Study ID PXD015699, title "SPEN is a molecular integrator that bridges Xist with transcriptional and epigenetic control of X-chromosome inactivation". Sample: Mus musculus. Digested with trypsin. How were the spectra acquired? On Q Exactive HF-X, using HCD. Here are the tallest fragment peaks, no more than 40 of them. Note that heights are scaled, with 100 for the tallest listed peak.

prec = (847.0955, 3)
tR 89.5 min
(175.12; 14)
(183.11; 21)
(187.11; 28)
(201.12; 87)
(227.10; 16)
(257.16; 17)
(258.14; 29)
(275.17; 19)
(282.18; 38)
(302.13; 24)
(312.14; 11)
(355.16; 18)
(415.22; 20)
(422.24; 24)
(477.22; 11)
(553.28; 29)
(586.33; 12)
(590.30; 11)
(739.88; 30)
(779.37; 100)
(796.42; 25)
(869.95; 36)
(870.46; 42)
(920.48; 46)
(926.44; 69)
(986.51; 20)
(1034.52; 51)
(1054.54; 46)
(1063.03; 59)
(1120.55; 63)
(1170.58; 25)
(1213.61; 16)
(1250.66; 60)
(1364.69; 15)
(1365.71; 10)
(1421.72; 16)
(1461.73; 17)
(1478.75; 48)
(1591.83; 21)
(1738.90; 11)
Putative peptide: LSVDGPMTFLGGNPVKFPEMFQK
Probability: 99%
Modifications: none
Elemental formula: C117H179N27O32S2
Intensity explained: 91%
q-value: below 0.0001
Neutral mass: 2538.265 Da
Identified fragments: 275.17 = y2 | 422.24 = y3 | 553.28 = y4 | 779.37 = y6 | 926.44 = y7 | 1054.54 = y8 | 1250.66 = y10 | 1364.69 = y11 | 1421.72 = y12 | 1478.75 = y13 | 739.88 = y13^2+ | 1591.83 = y14 | 796.42 = y14^2+ | 1738.90 = y15 | 869.95 = y15^2+ | 920.48 = y16^2+ | 1034.52 = y18^2+ | 1063.03 = y19^2+ | 1120.55 = y20^2+ | 1213.61 = y22^2+ | 201.12 = b2 | 415.22 = b4 | 257.16 = y2-18 | 258.14 = y2-17 | 1461.73 = y13-17 | 183.11 = b2-18 | 282.18 = b3-18 | 187.11 = int. SV | 227.10 = int. PE | 302.13 = int. SVD | 477.22 = int. PMTF | 590.30 = int. PMTFL | 870.46 = y15^2+ iso1